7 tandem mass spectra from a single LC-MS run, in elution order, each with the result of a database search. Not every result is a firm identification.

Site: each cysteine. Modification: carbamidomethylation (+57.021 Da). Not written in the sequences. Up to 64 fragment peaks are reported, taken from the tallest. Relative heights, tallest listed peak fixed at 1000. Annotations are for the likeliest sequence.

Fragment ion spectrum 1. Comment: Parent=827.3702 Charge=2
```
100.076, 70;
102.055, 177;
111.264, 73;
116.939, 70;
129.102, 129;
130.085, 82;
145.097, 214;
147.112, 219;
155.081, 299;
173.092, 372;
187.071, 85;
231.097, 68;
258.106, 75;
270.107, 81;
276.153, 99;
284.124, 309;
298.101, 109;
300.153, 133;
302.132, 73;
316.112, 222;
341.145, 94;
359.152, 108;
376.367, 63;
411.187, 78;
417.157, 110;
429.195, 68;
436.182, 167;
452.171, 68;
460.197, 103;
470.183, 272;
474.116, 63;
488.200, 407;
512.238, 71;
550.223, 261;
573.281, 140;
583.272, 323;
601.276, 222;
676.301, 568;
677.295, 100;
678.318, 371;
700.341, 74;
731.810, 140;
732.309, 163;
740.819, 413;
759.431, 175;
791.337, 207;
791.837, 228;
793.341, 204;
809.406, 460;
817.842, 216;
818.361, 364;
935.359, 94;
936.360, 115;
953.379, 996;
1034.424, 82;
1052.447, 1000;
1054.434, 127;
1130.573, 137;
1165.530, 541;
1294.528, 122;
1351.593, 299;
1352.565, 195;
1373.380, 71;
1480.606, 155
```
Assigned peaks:
147.112  y1
276.153  y2
436.182  y3
550.223  y4
678.318  y5
793.341  y6
953.379  y7
1052.447  y8
1165.530  y9
583.272  y9²⁺
1351.593  y11
676.301  y11²⁺
1480.606  y12
740.819  y12²⁺
791.337  y13²⁺
173.092  b2
302.132  b3
359.152  b4
488.200  b5
601.276  b6
700.341  b7
129.102  y1-H2O
130.085  y1-NH3
935.359  y7-H2O
936.360  y7-NH3
1034.424  y8-H2O
731.810  y12-H2O²⁺
732.309  y12-NH3²⁺
155.081  b2-H2O
284.124  b3-H2O
341.145  b4-H2O
470.183  b5-H2O
145.097  a2
460.197  a5
573.281  a6
817.842  p-H2O²⁺
818.361  p-NH3²⁺
187.071  int. EG
231.097  int. TE
298.101  int. EGE-H2O
300.153  int. GEI
316.112  int. EGE
417.157  int. TEGE
429.195  int. EGEI
102.055  imm. E
791.837  y13²⁺ 13C
Putative peptide: ATEGEIVCDKNCEK at M+1 (99%)
Matched intensity: 84% | From protein: Proteasome subunit beta (AXG93_4773s1480, A0A176WJY4) | Precursor neutral mass: 1652.726 Da (M+1 peak)

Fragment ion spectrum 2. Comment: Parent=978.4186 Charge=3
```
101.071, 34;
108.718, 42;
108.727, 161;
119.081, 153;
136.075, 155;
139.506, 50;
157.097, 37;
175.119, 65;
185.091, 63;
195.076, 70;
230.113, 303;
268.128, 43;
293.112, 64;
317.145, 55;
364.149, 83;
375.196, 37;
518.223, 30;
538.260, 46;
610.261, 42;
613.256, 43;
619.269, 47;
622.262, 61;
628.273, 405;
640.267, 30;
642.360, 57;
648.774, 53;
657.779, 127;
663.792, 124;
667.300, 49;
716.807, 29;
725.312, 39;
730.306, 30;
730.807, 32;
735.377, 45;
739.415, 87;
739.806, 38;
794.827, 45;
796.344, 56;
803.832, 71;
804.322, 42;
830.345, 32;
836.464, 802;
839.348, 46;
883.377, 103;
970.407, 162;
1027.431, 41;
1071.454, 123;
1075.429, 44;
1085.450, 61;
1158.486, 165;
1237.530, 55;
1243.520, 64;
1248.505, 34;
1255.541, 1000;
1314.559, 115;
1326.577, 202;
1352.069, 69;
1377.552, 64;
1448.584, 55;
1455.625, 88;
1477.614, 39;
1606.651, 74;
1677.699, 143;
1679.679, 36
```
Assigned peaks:
175.119  y1
375.196  y3
538.260  y4
667.300  y5
796.344  y6
883.377  y7
970.407  y8
1071.454  y9
1158.486  y10
1255.541  y11
628.273  y11²⁺
1326.577  y12
663.792  y12²⁺
1455.625  y13
1352.069  y25²⁺
230.113  b2
317.145  b3
1027.431  b10
1243.520  b12
622.262  b12²⁺
1314.559  b13
657.779  b13²⁺
1477.614  b14
1606.651  b15
803.832  b15²⁺
1677.699  b16
839.348  b16²⁺
1237.530  y11-H2O
619.269  y11-H2O²⁺
613.256  b12-H2O²⁺
648.774  b13-H2O²⁺
730.306  b14-H2O²⁺
794.827  b15-H2O²⁺
830.345  b16-H2O²⁺
157.097  int. PS-CO
185.091  int. PS
293.112  int. YE
364.149  int. EAY
101.071  imm. Q
136.075  imm. Y
730.807  b14-H2O²⁺ 13C
Putative peptide: TQSSQADTHASEAYEAPSTSSEEYAER at M+1 (99%)
Matched intensity: 69% | From protein: DEAD-box RNA helicase (AXG93_3310s1060, A0A176W0W1) | Precursor neutral mass: 2932.234 Da (M+1 peak)

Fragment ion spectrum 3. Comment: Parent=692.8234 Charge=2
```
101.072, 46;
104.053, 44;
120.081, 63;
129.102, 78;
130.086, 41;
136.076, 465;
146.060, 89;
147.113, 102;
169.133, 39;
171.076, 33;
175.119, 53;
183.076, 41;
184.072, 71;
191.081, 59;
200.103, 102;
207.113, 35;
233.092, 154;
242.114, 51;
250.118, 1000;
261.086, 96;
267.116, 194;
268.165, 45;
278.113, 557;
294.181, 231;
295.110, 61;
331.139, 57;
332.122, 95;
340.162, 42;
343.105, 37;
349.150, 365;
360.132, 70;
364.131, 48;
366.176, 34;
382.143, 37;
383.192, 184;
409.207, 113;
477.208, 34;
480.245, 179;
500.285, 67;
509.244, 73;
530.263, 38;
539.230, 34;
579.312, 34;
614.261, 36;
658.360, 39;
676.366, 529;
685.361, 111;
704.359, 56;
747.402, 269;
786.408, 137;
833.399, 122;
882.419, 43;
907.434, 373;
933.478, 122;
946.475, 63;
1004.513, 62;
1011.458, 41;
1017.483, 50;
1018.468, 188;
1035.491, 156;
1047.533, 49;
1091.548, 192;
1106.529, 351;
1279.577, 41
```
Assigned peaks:
147.113  y1
294.181  y2
409.207  y3
480.245  y4
579.312  y5
676.366  y6
747.402  y7
907.434  y8
1035.491  y9
1106.529  y10
278.113  b2
349.150  b3
477.208  b4
129.102  y1-H2O
130.086  y1-NH3
658.360  y6-H2O
1017.483  y9-H2O
1018.468  y9-NH3
509.244  y9-H2O²⁺
261.086  b2-NH3
331.139  b3-H2O
332.122  b3-NH3
250.118  a2
200.103  int. AQ
268.165  int. APV
360.132  int. AQC
383.192  int. PVAD
530.263  int. PVADF
101.072  imm. Q
120.081  imm. F
136.076  imm. Y
Putative peptide: NYAQCAPVADFK at M+1 (99%)
Matched intensity: 72% | Precursor neutral mass: 1383.632 Da (M+1 peak)

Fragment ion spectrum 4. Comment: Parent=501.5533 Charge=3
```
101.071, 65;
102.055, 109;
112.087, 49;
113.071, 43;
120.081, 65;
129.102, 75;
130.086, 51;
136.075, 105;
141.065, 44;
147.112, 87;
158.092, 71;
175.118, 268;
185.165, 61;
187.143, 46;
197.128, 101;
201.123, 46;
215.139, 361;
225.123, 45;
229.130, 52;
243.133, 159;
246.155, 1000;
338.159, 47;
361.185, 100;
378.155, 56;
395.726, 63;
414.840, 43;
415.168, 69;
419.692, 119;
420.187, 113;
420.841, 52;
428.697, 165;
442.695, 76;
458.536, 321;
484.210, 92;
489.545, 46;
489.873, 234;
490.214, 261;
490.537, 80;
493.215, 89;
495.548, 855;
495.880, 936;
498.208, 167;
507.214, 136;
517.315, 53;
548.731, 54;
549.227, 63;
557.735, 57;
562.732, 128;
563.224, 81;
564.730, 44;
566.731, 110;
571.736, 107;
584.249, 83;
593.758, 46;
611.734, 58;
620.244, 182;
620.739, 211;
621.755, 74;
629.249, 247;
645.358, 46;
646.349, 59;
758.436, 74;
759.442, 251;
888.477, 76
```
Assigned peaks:
175.118  y1
246.155  y2
361.185  y3
566.731  y9²⁺
378.155  y9³⁺
420.841  y10³⁺
458.536  y11³⁺
243.133  b2
158.092  y1-NH3
229.130  y2-NH3
621.755  y10-H2O²⁺
225.123  b2-H2O
102.055  a1
215.139  a2
495.548  p-H2O³⁺
495.880  p-NH3³⁺
101.071  imm. Q
112.087  imm. R-NH3
136.075  imm. Y
Putative peptide: ELQAIQYEEDAR plus a calcium ion in place of two protons (+37.947 Da), site not determined (40%)
Precursor neutral mass: 1501.638 Da

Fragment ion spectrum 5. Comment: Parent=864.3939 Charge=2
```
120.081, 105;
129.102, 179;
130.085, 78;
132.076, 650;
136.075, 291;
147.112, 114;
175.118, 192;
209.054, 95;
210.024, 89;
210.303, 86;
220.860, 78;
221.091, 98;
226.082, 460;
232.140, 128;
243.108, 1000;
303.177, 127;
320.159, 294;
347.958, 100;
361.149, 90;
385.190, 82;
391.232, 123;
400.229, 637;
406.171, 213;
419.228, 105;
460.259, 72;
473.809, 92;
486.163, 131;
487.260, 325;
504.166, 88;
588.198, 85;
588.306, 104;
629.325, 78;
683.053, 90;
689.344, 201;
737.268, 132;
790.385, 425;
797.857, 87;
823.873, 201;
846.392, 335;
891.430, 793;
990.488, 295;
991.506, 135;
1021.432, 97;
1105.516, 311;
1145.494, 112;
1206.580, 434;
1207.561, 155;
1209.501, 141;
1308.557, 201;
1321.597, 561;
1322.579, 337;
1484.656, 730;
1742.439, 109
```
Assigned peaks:
175.118  y1
303.177  y2
588.306  y5
1209.501  y10
1308.557  y11
221.091  b2
320.159  b3
419.228  b4
391.232  a4
136.075  imm. Y
Putative peptide: YGVVVM(+15.99)DEETGEVQR at M+1 (85%)
Matched intensity: 14% | From protein: mannose-1-phosphate guanylyltransferase (AXG93_4893s1040, A0A176WHS8) | Precursor neutral mass: 1726.773 Da (M+1 peak)

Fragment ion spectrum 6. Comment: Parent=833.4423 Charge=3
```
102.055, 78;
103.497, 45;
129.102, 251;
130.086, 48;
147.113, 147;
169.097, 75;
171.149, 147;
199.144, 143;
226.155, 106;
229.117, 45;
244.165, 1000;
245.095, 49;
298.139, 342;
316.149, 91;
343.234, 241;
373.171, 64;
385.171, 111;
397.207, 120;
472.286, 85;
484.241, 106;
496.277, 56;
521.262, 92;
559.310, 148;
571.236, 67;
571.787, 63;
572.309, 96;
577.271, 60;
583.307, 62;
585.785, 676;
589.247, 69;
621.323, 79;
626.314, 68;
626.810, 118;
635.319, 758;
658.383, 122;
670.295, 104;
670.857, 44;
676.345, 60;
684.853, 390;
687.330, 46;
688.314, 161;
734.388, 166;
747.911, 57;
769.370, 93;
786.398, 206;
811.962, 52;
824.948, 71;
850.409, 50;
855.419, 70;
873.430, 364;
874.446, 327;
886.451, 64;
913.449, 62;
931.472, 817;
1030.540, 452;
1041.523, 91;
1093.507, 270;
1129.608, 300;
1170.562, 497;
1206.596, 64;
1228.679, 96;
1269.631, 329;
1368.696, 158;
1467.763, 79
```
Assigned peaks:
147.113  y1
244.165  y2
343.234  y3
559.310  y5
874.446  y8
931.472  y9
1030.540  y10
1129.608  y11
1228.679  y12
572.309  b5
687.330  b6
786.398  b7
873.430  b8
1041.523  b10
521.262  b10²⁺
1170.562  b11
585.785  b11²⁺
1269.631  b12
635.319  b12²⁺
1368.696  b13
684.853  b13²⁺
1467.763  b14
734.388  b14²⁺
129.102  y1-H2O
130.086  y1-NH3
226.155  y2-H2O
769.370  b7-NH3
855.419  b8-H2O
577.271  b11-NH3²⁺
626.314  b12-H2O²⁺
626.810  b12-NH3²⁺
676.345  b13-NH3²⁺
169.097  int. PA
171.149  int. VV-CO
199.144  int. VV
229.117  int. VE
298.139  int. PAE
316.149  int. SEV
373.171  int. VGSE
385.171  int. SPAE
397.207  int. PAEV
496.277  int. PAEVV
102.055  imm. E
Putative peptide: KVETNDVSPAEVVVVGSEVSEVPK at M+1 (99%)
Matched intensity: 85% | From protein: Clu domain-containing protein (Mp_6g08800, A0AAF6BQ08) | Precursor neutral mass: 2497.305 Da (M+1 peak)

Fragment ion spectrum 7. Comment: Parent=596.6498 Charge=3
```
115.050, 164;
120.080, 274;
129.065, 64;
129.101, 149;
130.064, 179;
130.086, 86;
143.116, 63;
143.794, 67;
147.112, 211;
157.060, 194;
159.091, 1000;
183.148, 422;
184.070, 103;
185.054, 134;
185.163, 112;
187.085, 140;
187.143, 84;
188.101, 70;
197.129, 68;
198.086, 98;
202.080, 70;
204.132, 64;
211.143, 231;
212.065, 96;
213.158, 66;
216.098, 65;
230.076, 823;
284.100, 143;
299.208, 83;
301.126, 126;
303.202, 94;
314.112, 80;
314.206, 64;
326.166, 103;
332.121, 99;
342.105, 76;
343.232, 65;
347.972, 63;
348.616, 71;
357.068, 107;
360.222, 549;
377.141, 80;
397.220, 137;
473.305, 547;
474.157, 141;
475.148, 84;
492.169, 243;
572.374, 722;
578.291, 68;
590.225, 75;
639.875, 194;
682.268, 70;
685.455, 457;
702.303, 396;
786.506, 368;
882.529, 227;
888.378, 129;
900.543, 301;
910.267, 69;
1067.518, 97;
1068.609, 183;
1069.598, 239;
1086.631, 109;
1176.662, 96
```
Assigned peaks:
147.112  y1
303.202  y3
360.222  y4
473.305  y5
572.374  y6
685.455  y7
343.232  y7²⁺
786.506  y8
900.543  y9
1086.631  y10
230.076  b2
377.141  b3
492.169  b4
702.303  b6
888.378  b7
129.101  y1-H2O
130.086  y1-NH3
882.529  y9-H2O
1068.609  y10-H2O
1069.598  y10-NH3
639.875  y12-H2O²⁺
212.065  b2-H2O
474.157  b4-H2O
475.148  b4-NH3
202.080  a2
115.050  int. GG
183.148  int. PL-CO
185.163  int. LV-CO
188.101  int. NT-CO
198.086  int. NT-H2O
211.143  int. PL
213.158  int. LV
216.098  int. NT
301.126  int. WN
314.206  int. TLV
326.166  int. DPL
397.220  int. PLW
120.080  imm. F
159.091  imm. W
Putative peptide: NN(+0.98)FDPLWNTLVLGGVK (50%) / N(+0.98)NFDPLWNTLVLGGVK (45%)
Precursor neutral mass: 1786.928 Da

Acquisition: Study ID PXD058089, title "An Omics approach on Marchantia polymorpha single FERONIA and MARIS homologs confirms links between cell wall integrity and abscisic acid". Source species: Marchantia polymorpha. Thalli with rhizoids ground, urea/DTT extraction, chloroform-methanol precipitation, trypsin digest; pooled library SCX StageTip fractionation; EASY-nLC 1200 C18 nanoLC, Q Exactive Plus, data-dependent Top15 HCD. Conditions of this sample: run type: fraction series; material: thallus with rhizoids; pooled conditions: Tak-1, Tak-2, Mpfer-1, Mpmri-1; extract: strong cation exchange fractionation; fraction: SCX fraction 5. Protease for the digest: trypsin. The measurements used Q Exactive Plus as the mass spectrometer and HCD for fragmentation.